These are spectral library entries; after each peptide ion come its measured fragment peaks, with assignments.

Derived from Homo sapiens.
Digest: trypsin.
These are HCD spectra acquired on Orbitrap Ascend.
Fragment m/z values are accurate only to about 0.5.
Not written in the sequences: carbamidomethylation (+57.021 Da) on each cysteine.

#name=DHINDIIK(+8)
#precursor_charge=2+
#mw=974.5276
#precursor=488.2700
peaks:
674.40 | 10000
603.40 | 9823
155.14 | 6406 <y1>
775.46 | 6217
595.28 | 5707 <b5>
253.07 | 5651 <b2>
137.12 | 4554 <y1-H2O>
173.10 | 4378
723.51 | 4309 <y6>
147.12 | 3701
708.37 | 3538 <b6>
479.30 | 2992
309.13 | 2948
284.08 | 2556
260.14 | 2436
344.16 | 2436
470.38 | 2422
567.22 | 2378
130.06 | 2291
343.10 | 2247
610.37 | 2171 <y5>
302.12 | 2082
145.09 | 2031
201.10 | 2020
183.11 | 2014
430.77 | 1992 <y7^2+>
129.10 | 1973
366.18 | 1898 <b3>
415.15 | 1721
373.26 | 1711
456.31 | 1564
680.37 | 1540 <a6>
268.20 | 1510 <y2>
480.26 | 1493
821.51 | 1458 <b7>
452.24 | 1444
403.16 | 1407
692.44 | 1350
585.28 | 1278
225.04 | 1269 <a2>
516.20 | 1245
577.31 | 1233 <b5-H2O>
337.17 | 1145
593.36 | 1100 <y5-NH3>
266.12 | 1096
675.42 | 962
236.09 | 946
387.15 | 944
381.28 | 914 <y3>
793.52 | 909
846.54 | 882
498.19 | 847
242.11 | 844
136.07 | 836
428.22 | 812
578.30 | 794
120.08 | 741
690.42 | 728 <b6-H2O>
288.14 | 727
229.08 | 718
747.34 | 706
131.10 | 685
471.36 | 681
355.17 | 666
429.14 | 651
508.25 | 644
238.02 | 641
340.87 | 639
750.54 | 636
457.35 | 631
185.11 | 626
348.12 | 609 <b3-H2O>
691.47 | 604
575.35 | 603
159.06 | 598
759.47 | 596
235.13 | 589 <b2-H2O>
385.12 | 587
187.06 | 575
388.23 | 569
569.35 | 568
626.35 | 568
143.15 | 563
298.09 | 561
500.33 | 555
226.11 | 553
528.27 | 552
709.28 | 552 <b6 isotope>
776.38 | 549
127.09 | 546
662.28 | 546
596.28 | 541 <b5 isotope>
256.11 | 534
411.29 | 529
757.49 | 522
230.02 | 519
565.32 | 513
228.10 | 499
453.20 | 491
233.16 | 489
END
Confidence in the match: 0.99

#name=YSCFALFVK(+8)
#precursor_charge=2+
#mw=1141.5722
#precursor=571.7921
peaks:
136.05 | 10000
979.56 | 4866 <y8>
892.54 | 4109 <y7>
732.46 | 3965 <y6>
223.07 | 2771 <a2>
585.42 | 2756 <y5>
401.27 | 2222 <y3>
120.02 | 1958 <immonium F>
514.34 | 1511 <y4>
379.11 | 1499
137.11 | 1394
201.06 | 1267
254.23 | 1197 <y2>
332.17 | 1123
155.07 | 1100 <y1>
177.96 | 1093
393.14 | 1028 <b3-H2O>
133.05 | 1004
466.16 | 987
579.29 | 874
251.03 | 839 <b2>
280.14 | 831
851.43 | 786
448.21 | 753
119.07 | 750
437.58 | 659
185.10 | 658
248.10 | 651
395.15 | 651
492.18 | 640
479.22 | 625
219.10 | 614
708.36 | 580
446.54 | 565
625.36 | 561
803.45 | 544
561.28 | 544
681.40 | 534
261.17 | 525
147.05 | 507
526.37 | 499
129.09 | 491
310.07 | 484
199.10 | 480
308.11 | 477
252.06 | 463
402.11 | 435 <y3 isotope>
642.90 | 422
726.34 | 420
611.22 | 419 <b5-H2O>
802.45 | 414
451.22 | 412
481.20 | 411
302.06 | 410
143.04 | 408
183.20 | 408
431.34 | 404
233.18 | 402 <b2-H2O>
244.15 | 384
175.06 | 373
733.52 | 365 <y6 isotope>
710.37 | 364
961.55 | 363 <y8-H2O>
247.07 | 363
520.30 | 357
213.06 | 354
227.13 | 354
205.05 | 352
578.38 | 349
464.34 | 345
639.30 | 344
249.06 | 344
475.30 | 341
603.36 | 337
633.34 | 327
187.02 | 326
130.12 | 325
686.62 | 312
690.58 | 311
284.10 | 304
490.39 | 304
507.29 | 303
989.64 | 302
882.82 | 301
476.16 | 301
663.58 | 298
343.23 | 296
292.03 | 295
608.38 | 294
551.32 | 292
645.32 | 291
758.56 | 290
252.99 | 289
426.87 | 288
357.19 | 288
565.53 | 288
394.21 | 288 <b3-H2O isotope>
554.22 | 287
467.14 | 287
574.44 | 285
END
Confidence in the match: 0.99

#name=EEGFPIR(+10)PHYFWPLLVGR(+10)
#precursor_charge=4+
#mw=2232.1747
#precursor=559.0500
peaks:
454.30 | 10000 <y4>
664.48 | 7070 <y6>
341.17 | 4253 <y3>
609.89 | 3708 <b10-H2O^2+>
567.41 | 3499 <y5>
683.35 | 2751 <b11-H2O^2+>
554.20 | 2720
159.07 | 2678 <immonium W>
540.41 | 2461
754.48 | 2419
528.36 | 2196 <b9-H2O^2+>
762.49 | 2178
824.98 | 1953 <b13-H2O^2+>
618.76 | 1827 <b10^2+>
776.39 | 1780 <b12-H2O^2+>
921.50 | 1630
185.15 | 1600 <y1>
692.40 | 1595 <b11^2+>
453.46 | 1525
332.79 | 1520 <y6^2+>
588.92 | 1362
417.17 | 1343
183.13 | 1315
885.93 | 1263 <y14^2+>
242.16 | 1234 <y2>
763.47 | 1219
611.34 | 1218
537.32 | 1205 <b9^2+>
177.09 | 1200
665.43 | 1154 <y6 isotope>
241.07 | 1145 <b2-H2O>
833.98 | 1119 <b13^2+>
785.59 | 1111 <b12^2+>
711.82 | 1104
669.22 | 1060
373.63 | 1050
455.30 | 1024 <y4 isotope>
461.31 | 1014
447.28 | 1013
1055.57 | 984 <b9-H2O>
683.96 | 958
771.62 | 955
508.61 | 926
774.41 | 916
595.73 | 884
523.51 | 816
445.14 | 754 <b4-H2O>
602.66 | 752
604.63 | 736
387.68 | 731
583.38 | 730
532.45 | 715
231.05 | 687 <a2>
663.52 | 685
777.11 | 679
306.18 | 665
1073.59 | 654 <b9>
213.07 | 652
893.56 | 638
850.54 | 629 <y7>
1107.65 | 624
292.16 | 619
769.39 | 615
167.12 | 610 <y1-H2O>
211.05 | 606
563.22 | 579
377.22 | 558
721.10 | 556
978.50 | 551
531.20 | 550
224.06 | 549
678.30 | 539
554.87 | 539
815.47 | 515
922.59 | 511
1079.61 | 510
568.37 | 509 <y5 isotope>
418.19 | 504
475.95 | 496
408.16 | 494
340.21 | 482
821.44 | 475 <b7-H2O>
514.18 | 464
324.17 | 459 <y3-NH3>
1365.68 | 451 <b11-H2O>
342.16 | 446
746.55 | 444
489.93 | 433
316.09 | 426 <b3>
656.43 | 424
717.86 | 417
566.44 | 417
704.94 | 415
886.59 | 413
682.61 | 410
495.73 | 402
436.26 | 400 <y4-H2O>
760.54 | 392
549.48 | 391 <y5-H2O>
1218.65 | 388 <b10-H2O>
END
Confidence in the match: 0.99

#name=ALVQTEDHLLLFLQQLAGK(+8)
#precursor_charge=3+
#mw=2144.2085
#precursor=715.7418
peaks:
912.57 | 10000 <y8>
157.06 | 9492 <a2>
981.23 | 9141 <y17^2+>
922.81 | 7510
185.10 | 7280 <b2>
765.57 | 5581 <y7>
867.31 | 5190
652.44 | 5073 <y6>
1025.72 | 5059 <y9>
1120.60 | 4702 <b10>
1138.78 | 4653 <y10>
931.57 | 4556 <y16^2+>
283.17 | 4001 <y3>
913.70 | 3950 <y8 isotope>
787.49 | 3362
396.33 | 3164 <y4>
1007.62 | 3069 <b9>
724.46 | 3035
728.21 | 2974
233.04 | 2949
823.51 | 2747
936.43 | 2722
524.22 | 2617
228.08 | 2578
837.52 | 2539
709.38 | 2489
1128.79 | 2483
1044.53 | 2461
756.31 | 2410
1233.68 | 2343 <b11>
201.06 | 2281
597.31 | 2269
212.17 | 2249 <y2>
710.46 | 2107
562.31 | 2081
1251.78 | 2064 <y11>
707.21 | 2059
592.45 | 1958
199.13 | 1924
533.47 | 1893
817.49 | 1879
490.18 | 1870
827.20 | 1865
594.32 | 1864
395.37 | 1858
159.05 | 1840
1026.62 | 1826 <y9 isotope>
701.50 | 1771
568.41 | 1763
507.18 | 1758
596.30 | 1758
561.16 | 1752
284.95 | 1747
674.52 | 1731
284.10 | 1725
1196.53 | 1720
239.11 | 1692
669.48 | 1691
691.17 | 1678 <b12^2+>
911.54 | 1678
969.60 | 1670
641.40 | 1663
819.60 | 1659
868.10 | 1658
635.38 | 1654 <y6-NH3>
211.06 | 1648
456.18 | 1646
382.20 | 1632
517.43 | 1620
624.61 | 1611
438.22 | 1608
632.45 | 1606
483.22 | 1602
902.57 | 1593
588.47 | 1591
822.58 | 1589
647.49 | 1582
589.64 | 1565
546.86 | 1550
1049.59 | 1548
342.10 | 1526
611.46 | 1520
240.02 | 1503
563.44 | 1501
613.44 | 1498
370.08 | 1483
943.42 | 1483
789.51 | 1475
1008.56 | 1471 <b9 isotope>
788.50 | 1449
741.46 | 1448
602.44 | 1447
242.10 | 1445
679.67 | 1443
890.59 | 1428
605.53 | 1421
411.23 | 1414
963.56 | 1410
555.21 | 1406
261.14 | 1400
END
Confidence in the match: 0.99